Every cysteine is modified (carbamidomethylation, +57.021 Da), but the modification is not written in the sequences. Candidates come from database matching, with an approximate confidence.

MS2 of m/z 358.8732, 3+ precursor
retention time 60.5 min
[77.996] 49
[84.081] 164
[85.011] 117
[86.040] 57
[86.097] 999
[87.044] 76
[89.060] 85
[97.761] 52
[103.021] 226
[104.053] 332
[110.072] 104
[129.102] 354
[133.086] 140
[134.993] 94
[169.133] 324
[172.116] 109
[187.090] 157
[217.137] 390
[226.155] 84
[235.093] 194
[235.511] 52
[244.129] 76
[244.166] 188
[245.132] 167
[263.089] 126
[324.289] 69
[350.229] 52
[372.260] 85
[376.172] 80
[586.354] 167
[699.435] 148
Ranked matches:
1. LMMIVDKPK (secure, 99%)
Molecular formula: C48H87N11O12S2; Precursor mass error: +0.1 ppm; Intensity explained: 67%; Measured neutral mass: 1073.598 Da; Order not shown by the fragments: L1-M2, V5-D6, P8-K9
Marked peaks: {"immonium K-NH3": 84.08, "immonium L/I": 86.10, "immonium M": 104.05, "y1-H2O": 129.10, "a2": 217.14, "y2-H2O": 226.16, "int. MM-CO": 235.09, "int. DK": 244.13, "y2": 244.17, "b2": 245.13, "int. MM": 263.09, "y3": 372.26, "b3": 376.17, "y5": 586.35, "y6": 699.44}

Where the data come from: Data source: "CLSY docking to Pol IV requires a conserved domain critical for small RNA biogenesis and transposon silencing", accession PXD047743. Sample: Arabidopsis thaliana. Conditions of this sample: material: flowers, immunoprecipitated. Proteins were subjected to digestion with trypsin. The instrument used was Q Exactive.